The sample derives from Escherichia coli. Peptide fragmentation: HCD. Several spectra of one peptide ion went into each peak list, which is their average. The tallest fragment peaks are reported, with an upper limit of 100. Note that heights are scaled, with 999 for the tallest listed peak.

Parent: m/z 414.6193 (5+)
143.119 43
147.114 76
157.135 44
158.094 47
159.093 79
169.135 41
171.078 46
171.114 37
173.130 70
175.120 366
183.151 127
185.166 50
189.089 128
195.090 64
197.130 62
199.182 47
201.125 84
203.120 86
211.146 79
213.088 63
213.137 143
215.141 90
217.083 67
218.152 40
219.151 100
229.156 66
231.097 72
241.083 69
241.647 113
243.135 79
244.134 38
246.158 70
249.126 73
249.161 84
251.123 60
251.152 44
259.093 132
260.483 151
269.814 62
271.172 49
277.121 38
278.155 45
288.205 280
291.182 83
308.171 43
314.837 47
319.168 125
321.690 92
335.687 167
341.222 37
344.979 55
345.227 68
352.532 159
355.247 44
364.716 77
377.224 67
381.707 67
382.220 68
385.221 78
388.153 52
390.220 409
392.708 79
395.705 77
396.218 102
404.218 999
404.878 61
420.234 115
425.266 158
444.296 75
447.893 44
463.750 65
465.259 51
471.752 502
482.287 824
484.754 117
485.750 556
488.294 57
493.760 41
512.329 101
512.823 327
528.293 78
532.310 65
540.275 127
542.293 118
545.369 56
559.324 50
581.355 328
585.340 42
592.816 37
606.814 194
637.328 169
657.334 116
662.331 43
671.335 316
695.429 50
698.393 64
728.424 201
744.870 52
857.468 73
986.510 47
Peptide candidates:
- RLDREHYIEEFVGHLR [0.99]
Molecular formula: C92H141N29O26; Calculated mass: 2068.0603 Da; Backbone bonds with an ion: 12 of 15; Species: Escherichia coli
Ions assigned: 175.120 y(1), 288.205 y(2), 425.266 y(3), 213.137 y(3)^2+, 482.287 y(4), 241.647 y(4)^2+, 581.355 y(5), 291.182 y(5)^2+, 728.424 y(6), 364.716 y(6)^2+, 857.468 y(7), 986.510 y(8), 493.760 y(8)^2+, 385.221 b(3), 335.687 b(5)^2+, 404.218 b(6)^2+, 269.814 b(6)^3+, 485.750 b(7)^2+, 542.293 b(8)^2+, 606.814 b(9)^2+, 404.878 b(9)^3+, 671.335 b(10)^2+, 447.893 b(10)^3+, 744.870 b(11)^2+, 158.094 y(1)-17, 465.259 y(4)-17, 420.234 y(7)-18^2+, 484.754 y(8)-18^2+, 395.705 b(6)-17^2+, 662.331 b(10)-18^2+, 195.090 int GH, 215.141 int IE-28, 231.097 int EE-28, 241.083 int EE-18, 243.135 int IE, 249.126 int EF-28, 251.152 int HL, 259.093 int EE, 277.121 int EF, 308.171 int GHL